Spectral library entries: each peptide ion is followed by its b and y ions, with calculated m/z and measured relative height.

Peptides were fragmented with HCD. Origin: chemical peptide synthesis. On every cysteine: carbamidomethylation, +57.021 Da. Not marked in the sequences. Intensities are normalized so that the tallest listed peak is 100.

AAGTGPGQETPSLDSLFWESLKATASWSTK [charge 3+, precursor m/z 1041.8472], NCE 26
143.081	4	b2
147.113	10	y1
200.103	9	b3
248.160	10	y2
301.151	15	b4
335.193	17	y3
358.172	16	b5
512.246	6	b7
590.322	10	y11++
608.304	9	y5
640.305	15	b8
654.843	6	y12++
679.341	8	y6
747.883	11	y13++
769.348	13	b9
780.389	10	y7
821.417	12	y14++
851.426	26	y8
870.395	12	b10
921.475	13	y16++
979.521	27	y9
1035.531	12	y18++
1079.047	7	y19++
1127.573	100	y20++
1178.097	59	y21++
1179.637	15	y11
1242.618	62	y22++
1306.648	13	y23++
1308.679	11	y12
1335.158	12	y24++
1383.685	36	y25++
1412.195	18	y26++
1462.719	10	y27++
1494.759	9	y13

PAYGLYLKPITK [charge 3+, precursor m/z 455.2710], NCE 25
147.113	27	y1
169.097	32	b2
248.160	8	y2
389.182	12	b4
431.773	8	y7++
458.297	49	y4
502.266	37	b5
516.826	23	y9++
586.392	26	y5
598.358	100	y10++
633.876	92	y11++
665.329	20	b6
699.476	14	y6
778.413	23	b7
862.540	10	y7

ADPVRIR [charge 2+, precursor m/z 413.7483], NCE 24
175.119	4	y1
187.071	1	b2
288.203	1	y2
320.716	100	y5++
378.230	1	y6++
444.304	1	y3
640.425	1	y5
652.378	1	b6